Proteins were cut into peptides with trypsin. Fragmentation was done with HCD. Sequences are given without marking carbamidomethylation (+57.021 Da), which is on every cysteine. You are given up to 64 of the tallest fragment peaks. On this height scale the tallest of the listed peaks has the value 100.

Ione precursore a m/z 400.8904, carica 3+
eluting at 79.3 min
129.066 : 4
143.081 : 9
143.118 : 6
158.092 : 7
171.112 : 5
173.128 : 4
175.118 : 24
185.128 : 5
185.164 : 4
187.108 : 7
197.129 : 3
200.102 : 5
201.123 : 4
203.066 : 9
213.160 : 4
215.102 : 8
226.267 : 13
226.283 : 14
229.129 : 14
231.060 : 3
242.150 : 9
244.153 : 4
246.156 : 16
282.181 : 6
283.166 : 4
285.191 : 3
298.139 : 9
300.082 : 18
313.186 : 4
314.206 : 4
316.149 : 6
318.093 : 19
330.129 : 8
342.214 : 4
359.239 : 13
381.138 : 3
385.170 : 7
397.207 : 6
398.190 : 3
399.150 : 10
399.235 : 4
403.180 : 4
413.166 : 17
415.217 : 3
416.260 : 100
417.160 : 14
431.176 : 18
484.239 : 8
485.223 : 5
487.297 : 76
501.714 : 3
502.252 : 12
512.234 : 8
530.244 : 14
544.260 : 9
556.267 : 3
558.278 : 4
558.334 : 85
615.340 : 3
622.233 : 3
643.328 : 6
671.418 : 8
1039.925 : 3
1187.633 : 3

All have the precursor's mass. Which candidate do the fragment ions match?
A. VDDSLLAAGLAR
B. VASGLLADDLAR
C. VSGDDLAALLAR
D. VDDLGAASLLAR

It is A, VDDSLLAAGLAR. Matched b and y ion counts: 13 for A, 4 for B, 4 for C and 5 for D.

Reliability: secure
Peak identities:
ion	m/z
internal AG	129.066
internal AA	143.081
internal GL-CO	143.118
y1-NH3	158.092
internal GL	171.112
internal SL-CO	173.128
y1	175.118
internal LA	185.128
a2	187.108
internal AAG	200.102
internal SL	201.123
internal DS	203.066
b2	215.102
y2-NH3	229.129
internal DD	231.060
internal AGL	242.150
y5++	244.153
y2	246.156
internal DSL-H2O	298.139
internal DDS-H2O	300.082
internal LAAG	313.186
internal SLL	314.206
internal DSL	316.149
internal DDS	318.093
b3	330.129
y3-NH3	342.214
y3	359.239
b4-H2O	399.150
y4-NH3	399.235
y4	416.260
b4	417.160
internal DDSL	431.176
y5	487.297
a5	502.252
b5-H2O	512.234
b5	530.244
y6	558.334
b6	643.328
y7	671.418